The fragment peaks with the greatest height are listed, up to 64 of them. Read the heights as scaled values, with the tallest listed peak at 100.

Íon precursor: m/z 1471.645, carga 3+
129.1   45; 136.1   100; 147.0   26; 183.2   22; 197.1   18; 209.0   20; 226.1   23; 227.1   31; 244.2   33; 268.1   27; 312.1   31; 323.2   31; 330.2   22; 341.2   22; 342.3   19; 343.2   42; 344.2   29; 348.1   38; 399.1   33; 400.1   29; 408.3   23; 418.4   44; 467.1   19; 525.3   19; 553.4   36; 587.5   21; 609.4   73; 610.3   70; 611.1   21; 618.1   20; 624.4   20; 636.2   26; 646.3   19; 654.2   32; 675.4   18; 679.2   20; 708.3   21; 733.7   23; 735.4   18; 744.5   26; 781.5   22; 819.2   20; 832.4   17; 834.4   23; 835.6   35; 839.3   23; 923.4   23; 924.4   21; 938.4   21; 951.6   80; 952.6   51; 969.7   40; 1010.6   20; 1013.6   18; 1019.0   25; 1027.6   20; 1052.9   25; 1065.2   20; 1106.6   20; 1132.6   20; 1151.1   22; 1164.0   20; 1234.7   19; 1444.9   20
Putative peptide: no confident match
Precursor neutral mass: 4411.913 Da

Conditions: Source organism: Mus musculus. Measurements were performed with Orbitrap Fusion Lumos as the instrument. MS2 resolution: low (0.5 m/z tolerance).